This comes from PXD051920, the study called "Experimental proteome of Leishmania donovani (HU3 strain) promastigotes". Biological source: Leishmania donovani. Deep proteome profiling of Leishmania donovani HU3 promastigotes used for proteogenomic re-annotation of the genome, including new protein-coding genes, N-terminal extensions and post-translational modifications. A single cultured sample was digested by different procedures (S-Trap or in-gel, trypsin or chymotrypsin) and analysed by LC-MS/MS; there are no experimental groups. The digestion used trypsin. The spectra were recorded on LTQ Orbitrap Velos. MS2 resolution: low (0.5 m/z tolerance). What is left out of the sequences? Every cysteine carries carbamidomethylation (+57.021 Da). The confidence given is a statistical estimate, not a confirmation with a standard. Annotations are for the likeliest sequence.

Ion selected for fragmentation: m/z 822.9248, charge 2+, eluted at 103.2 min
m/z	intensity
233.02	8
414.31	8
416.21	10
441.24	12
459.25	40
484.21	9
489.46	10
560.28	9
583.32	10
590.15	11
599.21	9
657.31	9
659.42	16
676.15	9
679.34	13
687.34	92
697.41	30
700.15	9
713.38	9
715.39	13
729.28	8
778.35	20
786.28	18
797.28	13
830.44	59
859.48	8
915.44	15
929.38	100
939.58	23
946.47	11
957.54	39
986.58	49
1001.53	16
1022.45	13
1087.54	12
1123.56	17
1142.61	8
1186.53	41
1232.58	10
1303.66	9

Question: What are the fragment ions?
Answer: {"459.25": "y5", "657.31": "y7 +VV", "915.44": "y9 +EE", "986.58": "y10 +A", "1123.56": "y11 +H", "700.15": "y13++ +FQ", "659.42": "b5", "859.48": "b7 +AE", "1087.54": "b9 +EV", "1186.53": "b10 +V", "441.24": "y5-H2O", "713.38": "b6-NH3"}

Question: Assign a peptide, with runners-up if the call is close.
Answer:
1. FVFQHAEEVVPSGAK	confident, 99%

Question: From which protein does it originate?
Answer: Amidohydrolase, putative (LdCL_200022300, A0A3S7WW80), residues 281 to 295 (shared; other genes: 8).

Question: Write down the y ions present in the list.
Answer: y5, y7, y9, y10, y11 and y13.

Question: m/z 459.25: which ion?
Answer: At m/z 459.25 the ion is y5, which denotes the last 5 residues (PSGAK), charge 1+.